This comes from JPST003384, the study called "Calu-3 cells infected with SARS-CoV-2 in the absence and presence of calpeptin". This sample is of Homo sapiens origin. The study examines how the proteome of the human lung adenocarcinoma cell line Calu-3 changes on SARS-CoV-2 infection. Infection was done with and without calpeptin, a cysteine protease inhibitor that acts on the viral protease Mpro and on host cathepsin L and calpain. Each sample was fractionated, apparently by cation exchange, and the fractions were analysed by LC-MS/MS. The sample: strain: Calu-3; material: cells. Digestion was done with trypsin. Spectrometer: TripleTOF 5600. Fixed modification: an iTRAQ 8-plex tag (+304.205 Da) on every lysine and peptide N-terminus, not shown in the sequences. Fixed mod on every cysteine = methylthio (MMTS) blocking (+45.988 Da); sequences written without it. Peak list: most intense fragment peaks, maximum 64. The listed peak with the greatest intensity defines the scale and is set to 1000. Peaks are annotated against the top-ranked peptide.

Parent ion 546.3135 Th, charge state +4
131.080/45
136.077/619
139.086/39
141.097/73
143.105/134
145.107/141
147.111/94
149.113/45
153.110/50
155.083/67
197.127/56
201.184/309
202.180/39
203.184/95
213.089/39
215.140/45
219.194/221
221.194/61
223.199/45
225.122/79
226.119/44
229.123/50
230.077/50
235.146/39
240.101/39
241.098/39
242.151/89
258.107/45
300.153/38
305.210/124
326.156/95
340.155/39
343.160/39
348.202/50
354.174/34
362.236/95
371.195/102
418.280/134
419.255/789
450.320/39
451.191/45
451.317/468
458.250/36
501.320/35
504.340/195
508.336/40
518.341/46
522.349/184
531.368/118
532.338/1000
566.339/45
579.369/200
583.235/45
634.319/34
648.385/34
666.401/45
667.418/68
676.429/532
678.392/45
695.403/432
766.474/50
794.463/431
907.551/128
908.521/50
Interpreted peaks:
136.077  Y immonium
155.083  int PG
226.119  int PGA
230.077  int DN
242.151  int LQ
258.107  int QE
305.210  whole tag
343.160  int LDN
419.255  b1
451.317  y1
504.340  a2
522.349  y2
532.338  b2
579.369  y3
667.418  a3
676.429  y4
695.403  b3
766.474  a4
794.463  b4
907.551  b5
Plausible peptides: {"NIYVLQELDNPGAK": "99%"}
Precursor error: -0.3 ppm; Backbone bonds with an ion: 9 of 13; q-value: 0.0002; Protein: X-ray repair cross-complementing protein 6 (XRCC6, P12956); Residues: 101-114; Neutral mass: 2181.225 Da